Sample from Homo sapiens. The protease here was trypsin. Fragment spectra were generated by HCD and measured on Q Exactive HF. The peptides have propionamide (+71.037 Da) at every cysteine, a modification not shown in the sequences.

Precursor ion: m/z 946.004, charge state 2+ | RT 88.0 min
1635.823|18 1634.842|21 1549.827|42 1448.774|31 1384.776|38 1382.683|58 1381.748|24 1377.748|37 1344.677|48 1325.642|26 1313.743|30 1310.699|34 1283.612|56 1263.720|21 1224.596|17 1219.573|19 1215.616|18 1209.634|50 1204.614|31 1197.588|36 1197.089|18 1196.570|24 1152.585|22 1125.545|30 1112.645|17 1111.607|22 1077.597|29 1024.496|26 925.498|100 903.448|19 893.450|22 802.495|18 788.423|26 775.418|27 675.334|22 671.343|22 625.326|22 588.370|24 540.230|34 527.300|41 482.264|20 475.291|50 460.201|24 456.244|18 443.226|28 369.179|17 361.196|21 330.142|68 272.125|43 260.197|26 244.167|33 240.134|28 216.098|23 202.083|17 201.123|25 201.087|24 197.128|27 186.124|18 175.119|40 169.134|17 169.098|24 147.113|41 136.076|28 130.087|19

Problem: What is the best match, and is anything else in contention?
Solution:
1. NSQLANSVM[Oxidation]QTLLSQLK [confident]

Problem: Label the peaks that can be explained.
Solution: y1 at 147.11, y2 at 260.20, y4 at 475.29, y5 at 588.37, y7 at 802.50, y9 at 1077.60, y11 at 1263.72, y12 at 1377.75, y13 at 1448.77, b2 at 202.08, b3 at 330.14, b4 at 443.23, y1-NH3 at 130.09, y12-CH4SO at 1313.74, y13-CH4SO at 1384.78

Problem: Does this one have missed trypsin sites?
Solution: None.

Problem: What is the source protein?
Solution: Fanconi anemia group I protein (FANCI, Q9NVI1), residues 616 to 632.

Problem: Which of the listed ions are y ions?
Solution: y1, y2, y4, y5, y7, y9, y11, y12 and y13.